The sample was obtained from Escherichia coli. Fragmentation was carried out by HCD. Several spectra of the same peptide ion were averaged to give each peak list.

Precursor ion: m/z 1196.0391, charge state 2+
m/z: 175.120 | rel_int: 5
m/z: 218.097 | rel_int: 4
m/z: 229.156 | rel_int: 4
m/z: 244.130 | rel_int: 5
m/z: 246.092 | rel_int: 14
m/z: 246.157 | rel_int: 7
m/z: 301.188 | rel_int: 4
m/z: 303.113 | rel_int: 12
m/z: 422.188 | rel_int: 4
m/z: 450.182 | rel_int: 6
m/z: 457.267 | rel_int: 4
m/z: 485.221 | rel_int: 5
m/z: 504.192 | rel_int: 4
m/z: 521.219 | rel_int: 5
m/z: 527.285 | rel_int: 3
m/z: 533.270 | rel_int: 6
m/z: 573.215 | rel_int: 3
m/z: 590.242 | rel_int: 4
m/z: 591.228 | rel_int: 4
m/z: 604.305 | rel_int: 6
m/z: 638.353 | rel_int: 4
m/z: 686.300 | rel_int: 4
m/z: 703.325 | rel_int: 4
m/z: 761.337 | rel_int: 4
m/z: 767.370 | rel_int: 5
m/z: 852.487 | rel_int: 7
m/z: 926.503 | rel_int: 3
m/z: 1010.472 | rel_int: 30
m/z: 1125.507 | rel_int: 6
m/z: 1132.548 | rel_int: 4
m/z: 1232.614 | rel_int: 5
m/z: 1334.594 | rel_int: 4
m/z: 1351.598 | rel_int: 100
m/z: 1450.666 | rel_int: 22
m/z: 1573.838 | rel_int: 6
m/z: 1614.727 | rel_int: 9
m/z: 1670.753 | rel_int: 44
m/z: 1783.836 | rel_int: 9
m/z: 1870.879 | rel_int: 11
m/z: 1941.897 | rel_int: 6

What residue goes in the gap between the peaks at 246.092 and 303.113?
Between the peaks lies a gap of 57.021, matching glycine (G), for which the residue mass is 57.021.

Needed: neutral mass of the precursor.
With 1.00728 as the proton mass, (m/z − 1.00728) × 2 = 2390.064 Da.

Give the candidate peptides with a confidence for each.
NMGFASIGYVPEDGWYAGTEAR (high, 99%)

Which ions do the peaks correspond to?
175.120,y1
246.157,y2
533.270,y5
604.305,y6
767.370,y7
1010.472,y9
1125.507,y10
1351.598,y12
1450.666,y13
1670.753,y15
1783.836,y16
1870.879,y17
1941.897,y18
246.092,b2
303.113,b3
450.182,b4
521.219,b5
504.192,b5-NH3
590.242,b6-H2O
591.228,b6-NH3
703.325,b7-H2O
761.337,b8-NH3
218.097,a2
422.188,a4

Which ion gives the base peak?
At m/z 1351.598 the ion is y12, which denotes the last 12 residues (PEDGWYAGTEAR), charge 1+.

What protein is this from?
Pyrroloquinoline quinone transporter (pqqU, P76115), residues 596 to 617.

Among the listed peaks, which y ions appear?
y1, y2, y5, y6, y7, y9, y10, y12, y13, y15, y16, y17 and y18.